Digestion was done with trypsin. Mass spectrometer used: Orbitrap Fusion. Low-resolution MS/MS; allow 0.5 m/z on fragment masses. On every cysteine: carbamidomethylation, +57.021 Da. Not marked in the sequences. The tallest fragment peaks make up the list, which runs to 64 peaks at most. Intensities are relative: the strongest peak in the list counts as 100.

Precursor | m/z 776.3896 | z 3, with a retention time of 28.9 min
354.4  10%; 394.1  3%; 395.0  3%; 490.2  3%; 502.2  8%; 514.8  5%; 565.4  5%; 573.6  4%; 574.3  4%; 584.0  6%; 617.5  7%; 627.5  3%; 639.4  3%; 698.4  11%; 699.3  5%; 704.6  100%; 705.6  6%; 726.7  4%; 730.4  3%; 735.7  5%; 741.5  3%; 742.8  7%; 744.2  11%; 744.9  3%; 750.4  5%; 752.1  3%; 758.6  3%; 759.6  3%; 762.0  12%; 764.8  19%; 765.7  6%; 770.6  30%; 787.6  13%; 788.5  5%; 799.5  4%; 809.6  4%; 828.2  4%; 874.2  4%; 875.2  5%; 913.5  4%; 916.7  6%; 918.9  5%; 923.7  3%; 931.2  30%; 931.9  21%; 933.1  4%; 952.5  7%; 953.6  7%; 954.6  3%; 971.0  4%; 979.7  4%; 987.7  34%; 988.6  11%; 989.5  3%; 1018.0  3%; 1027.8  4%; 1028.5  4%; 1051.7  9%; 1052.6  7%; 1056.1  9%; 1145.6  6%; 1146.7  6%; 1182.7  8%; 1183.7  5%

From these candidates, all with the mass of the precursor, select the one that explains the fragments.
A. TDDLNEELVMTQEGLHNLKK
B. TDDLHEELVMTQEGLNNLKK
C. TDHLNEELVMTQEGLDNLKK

Option C. In terms of matched b and y ions, the counts are 8 for A, 9 for B and 21 for C.

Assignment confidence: 99%
Ion assignments: 617.5 [y5]; 787.6 [y7 +GL]; 916.7 [y8 +E]; 1145.6 [y10 +TQ]; 573.6 [y10(2+)]; 809.6 [y14(2+)]; 874.2 [y15(2+) +E]; 931.2 [y16(2+) +N]; 987.7 [y17(2+) +L]; 1056.1 [y18(2+) +H]; 704.6 [y18(3+)]; 354.4 [b3 +TDH]; 952.5 [b8]; 1051.7 [b9 +V]; 1182.7 [b10 +M]; 799.5 [b14(2+)]; 913.5 [b16(2+) +LD]; 762.0 [b13-18(2+)]; 788.5 [y7 isotope]; 1052.6 [b9 isotope]; 1183.7 [b10 isotope]